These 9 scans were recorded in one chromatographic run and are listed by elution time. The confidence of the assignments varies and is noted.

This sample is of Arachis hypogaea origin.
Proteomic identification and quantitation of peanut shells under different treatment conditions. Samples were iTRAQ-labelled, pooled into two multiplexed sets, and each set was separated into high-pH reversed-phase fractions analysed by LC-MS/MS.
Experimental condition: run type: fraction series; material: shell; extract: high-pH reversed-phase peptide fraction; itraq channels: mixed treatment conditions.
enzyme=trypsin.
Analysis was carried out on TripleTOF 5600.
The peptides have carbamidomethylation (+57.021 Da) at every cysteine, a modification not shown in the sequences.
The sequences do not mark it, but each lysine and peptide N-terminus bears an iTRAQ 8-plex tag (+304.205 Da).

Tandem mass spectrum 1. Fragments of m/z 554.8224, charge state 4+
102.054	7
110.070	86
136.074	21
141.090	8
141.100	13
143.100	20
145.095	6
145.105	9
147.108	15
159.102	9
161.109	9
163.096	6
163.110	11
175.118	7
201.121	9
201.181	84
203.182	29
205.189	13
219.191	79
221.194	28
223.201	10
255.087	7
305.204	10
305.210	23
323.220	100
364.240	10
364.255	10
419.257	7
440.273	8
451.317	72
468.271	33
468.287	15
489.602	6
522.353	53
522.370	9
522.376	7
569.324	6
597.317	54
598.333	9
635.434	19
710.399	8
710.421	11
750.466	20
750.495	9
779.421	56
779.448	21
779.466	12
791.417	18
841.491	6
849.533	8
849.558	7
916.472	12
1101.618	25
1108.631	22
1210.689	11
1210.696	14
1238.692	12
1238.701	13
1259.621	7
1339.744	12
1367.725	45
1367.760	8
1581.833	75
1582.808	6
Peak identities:
Imm-E 102.054
cleaved tag 305.210
y1 451.317
y2 522.353
y3 635.434
y4 750.466
b9(2+) 791.417
b6 1238.701
b9 1581.833
What it could be:
- EIGDKSVEDLAK, probability 0.80

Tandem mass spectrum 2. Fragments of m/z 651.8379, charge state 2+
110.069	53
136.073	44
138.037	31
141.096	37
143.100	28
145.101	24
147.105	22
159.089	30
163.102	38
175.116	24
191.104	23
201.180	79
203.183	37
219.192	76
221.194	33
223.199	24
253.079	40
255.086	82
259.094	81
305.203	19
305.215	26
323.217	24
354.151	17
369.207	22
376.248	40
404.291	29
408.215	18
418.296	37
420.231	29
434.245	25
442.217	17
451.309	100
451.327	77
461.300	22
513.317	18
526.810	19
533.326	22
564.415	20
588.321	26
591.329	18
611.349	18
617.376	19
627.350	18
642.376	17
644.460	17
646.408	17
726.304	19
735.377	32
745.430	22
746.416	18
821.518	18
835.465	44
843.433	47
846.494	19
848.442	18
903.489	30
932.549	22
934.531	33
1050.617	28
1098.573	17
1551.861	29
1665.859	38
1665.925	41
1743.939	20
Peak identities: no ion series assigned
What it could be: unidentified

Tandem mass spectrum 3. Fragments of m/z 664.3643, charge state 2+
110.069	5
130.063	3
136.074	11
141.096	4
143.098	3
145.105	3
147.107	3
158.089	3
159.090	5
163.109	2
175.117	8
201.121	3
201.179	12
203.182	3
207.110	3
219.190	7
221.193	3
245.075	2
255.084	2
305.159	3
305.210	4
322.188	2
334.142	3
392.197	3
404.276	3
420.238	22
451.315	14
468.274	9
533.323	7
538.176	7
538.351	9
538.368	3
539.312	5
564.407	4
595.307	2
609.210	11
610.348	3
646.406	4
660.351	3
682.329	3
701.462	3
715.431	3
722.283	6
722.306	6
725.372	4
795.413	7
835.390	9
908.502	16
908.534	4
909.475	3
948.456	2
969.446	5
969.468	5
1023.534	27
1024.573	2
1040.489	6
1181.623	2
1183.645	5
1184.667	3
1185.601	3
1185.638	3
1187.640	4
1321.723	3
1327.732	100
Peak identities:
Imm-W 159.090
y1 175.117
y2-17 305.159
cleaved tag 305.210
y2 322.188
y3-17 392.197
b1 420.238
b2 533.323
y6 795.413
y7 908.502
parent 1327.732
What it could be:
- DISWISFR, probability 0.40

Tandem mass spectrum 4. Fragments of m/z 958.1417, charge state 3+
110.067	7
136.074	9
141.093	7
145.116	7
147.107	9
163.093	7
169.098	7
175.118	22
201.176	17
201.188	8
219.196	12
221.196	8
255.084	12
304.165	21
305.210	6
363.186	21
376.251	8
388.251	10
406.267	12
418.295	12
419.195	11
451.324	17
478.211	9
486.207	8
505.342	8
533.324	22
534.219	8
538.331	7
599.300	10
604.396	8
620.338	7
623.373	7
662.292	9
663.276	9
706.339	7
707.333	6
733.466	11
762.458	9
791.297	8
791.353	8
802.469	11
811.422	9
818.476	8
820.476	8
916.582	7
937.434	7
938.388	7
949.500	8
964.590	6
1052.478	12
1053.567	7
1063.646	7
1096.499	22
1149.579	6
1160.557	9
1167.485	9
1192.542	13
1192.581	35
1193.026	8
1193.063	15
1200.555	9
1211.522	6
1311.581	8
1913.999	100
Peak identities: no ion series assigned
What it could be: no reliable match

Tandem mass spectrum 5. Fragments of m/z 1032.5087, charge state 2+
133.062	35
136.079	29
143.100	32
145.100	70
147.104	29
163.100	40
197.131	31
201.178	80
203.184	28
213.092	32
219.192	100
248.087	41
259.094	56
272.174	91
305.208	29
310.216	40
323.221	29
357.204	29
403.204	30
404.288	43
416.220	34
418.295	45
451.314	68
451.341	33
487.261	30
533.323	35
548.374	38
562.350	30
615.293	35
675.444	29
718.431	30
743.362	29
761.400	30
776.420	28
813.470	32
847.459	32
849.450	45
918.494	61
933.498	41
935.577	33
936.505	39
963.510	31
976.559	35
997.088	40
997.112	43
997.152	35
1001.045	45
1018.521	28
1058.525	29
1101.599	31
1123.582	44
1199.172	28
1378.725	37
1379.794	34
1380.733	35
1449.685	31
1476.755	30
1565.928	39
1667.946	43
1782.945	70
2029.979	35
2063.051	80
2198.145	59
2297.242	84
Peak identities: no ion series assigned
What it could be: unidentified

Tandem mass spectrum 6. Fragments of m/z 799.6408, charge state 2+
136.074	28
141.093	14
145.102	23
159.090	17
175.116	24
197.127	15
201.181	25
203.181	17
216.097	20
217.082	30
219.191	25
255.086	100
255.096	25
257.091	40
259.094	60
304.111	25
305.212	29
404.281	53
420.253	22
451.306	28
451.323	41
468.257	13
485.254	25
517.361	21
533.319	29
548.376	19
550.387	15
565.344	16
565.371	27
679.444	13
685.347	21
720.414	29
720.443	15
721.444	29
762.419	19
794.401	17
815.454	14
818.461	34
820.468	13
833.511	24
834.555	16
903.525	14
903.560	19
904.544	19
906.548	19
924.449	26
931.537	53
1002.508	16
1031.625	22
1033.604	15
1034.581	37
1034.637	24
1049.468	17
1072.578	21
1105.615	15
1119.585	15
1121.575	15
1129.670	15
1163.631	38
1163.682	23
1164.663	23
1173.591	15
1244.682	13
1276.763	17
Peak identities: no ion series assigned
What it could be: unidentified

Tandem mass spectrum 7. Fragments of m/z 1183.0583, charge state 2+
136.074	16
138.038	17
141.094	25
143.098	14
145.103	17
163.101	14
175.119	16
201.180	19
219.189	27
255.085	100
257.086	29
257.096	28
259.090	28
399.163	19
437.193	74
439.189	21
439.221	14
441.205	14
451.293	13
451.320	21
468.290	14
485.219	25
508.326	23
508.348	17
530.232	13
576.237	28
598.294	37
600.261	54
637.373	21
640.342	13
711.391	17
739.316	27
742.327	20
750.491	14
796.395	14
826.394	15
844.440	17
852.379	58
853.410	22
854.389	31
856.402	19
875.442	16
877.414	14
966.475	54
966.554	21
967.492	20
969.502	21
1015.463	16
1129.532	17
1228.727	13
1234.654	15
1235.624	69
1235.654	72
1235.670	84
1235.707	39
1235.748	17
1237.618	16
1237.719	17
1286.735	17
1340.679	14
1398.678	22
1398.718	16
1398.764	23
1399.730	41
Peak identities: no ion series assigned
What it could be: no peptide assigned

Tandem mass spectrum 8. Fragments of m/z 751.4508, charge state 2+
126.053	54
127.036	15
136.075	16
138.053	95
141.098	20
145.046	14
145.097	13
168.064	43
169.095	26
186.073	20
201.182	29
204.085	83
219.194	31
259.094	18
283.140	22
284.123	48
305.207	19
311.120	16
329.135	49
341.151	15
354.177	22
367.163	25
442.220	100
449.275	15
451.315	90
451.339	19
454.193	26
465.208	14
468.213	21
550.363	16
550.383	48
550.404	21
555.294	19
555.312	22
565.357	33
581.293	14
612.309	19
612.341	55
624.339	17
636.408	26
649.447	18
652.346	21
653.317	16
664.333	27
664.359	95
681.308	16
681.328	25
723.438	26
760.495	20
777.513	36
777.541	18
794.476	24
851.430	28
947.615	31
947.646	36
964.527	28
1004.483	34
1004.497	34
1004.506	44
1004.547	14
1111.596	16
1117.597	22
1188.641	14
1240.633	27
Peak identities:
Imm-Y 136.075
y1 451.315
y2 550.383
b2 555.312
b3 612.341
y4-17 760.495
y4 777.513
y6 947.615
What it could be:
- SYGLVQVK, probability 0.45

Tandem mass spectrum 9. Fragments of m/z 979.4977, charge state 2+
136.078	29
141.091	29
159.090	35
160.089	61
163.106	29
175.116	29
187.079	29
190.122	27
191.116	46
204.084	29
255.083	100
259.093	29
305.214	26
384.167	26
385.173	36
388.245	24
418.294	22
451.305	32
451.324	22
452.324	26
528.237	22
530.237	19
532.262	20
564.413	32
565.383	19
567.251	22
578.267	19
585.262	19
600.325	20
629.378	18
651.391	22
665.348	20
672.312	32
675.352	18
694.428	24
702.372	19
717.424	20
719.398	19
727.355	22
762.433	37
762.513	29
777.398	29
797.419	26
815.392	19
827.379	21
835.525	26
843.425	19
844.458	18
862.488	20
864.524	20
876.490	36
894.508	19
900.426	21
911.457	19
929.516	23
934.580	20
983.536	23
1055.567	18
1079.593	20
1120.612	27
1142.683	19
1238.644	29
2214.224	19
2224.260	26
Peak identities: no ion series assigned
What it could be: no reliable match